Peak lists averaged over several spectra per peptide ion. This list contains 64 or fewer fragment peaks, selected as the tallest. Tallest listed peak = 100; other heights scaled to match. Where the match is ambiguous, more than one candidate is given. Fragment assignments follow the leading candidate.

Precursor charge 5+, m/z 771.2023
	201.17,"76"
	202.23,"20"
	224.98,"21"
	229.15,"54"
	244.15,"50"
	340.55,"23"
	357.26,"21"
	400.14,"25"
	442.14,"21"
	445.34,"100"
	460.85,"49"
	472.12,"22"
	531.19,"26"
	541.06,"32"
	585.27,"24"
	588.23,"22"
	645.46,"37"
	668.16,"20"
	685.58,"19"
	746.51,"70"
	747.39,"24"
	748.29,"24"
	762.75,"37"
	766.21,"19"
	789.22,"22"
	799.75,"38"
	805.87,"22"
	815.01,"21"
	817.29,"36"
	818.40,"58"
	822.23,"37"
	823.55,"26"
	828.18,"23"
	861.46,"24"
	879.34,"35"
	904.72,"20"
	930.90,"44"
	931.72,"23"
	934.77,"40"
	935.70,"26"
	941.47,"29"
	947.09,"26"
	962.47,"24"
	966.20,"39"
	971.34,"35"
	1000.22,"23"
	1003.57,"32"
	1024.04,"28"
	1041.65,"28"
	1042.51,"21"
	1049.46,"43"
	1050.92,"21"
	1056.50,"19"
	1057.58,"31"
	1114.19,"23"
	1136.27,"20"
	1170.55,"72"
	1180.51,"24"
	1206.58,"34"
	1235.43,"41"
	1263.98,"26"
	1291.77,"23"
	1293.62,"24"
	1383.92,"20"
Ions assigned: 531.19 = y5 | 588.23 = y6 +G | 645.46 = y7 +G | 746.51 = y8 +T | 817.29 = y9 +A | 1383.92 = y14 | 1057.58 = y20(2+) | 971.34 = y28(3+) | 229.15 = b2 +DL | 585.27 = b5 +IGW | 941.47 = b8 +IDQ | 1235.43 = b22(2+) | 1291.77 = b23(2+) +I | 201.17 = a2 | 747.39 = y8+i
Suggested sequence: DLIGWIDQPSVELSNALMHHPDINLILATGGPGMVK
Confidence: 0.90
Modified residues: none
Matched intensity: 27%
Backbone bonds with an ion: 11 of 35
Taxon: Escherichia coli
Order not fixed by the main ion series: D1-L2, I3-W5, I6-Q8, P9-A16, L17-D22, N24-L27, P32-K36

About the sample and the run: The sample is from Escherichia coli. Which fragmentation method? HCD. Fragment m/z values are accurate only to about 0.5.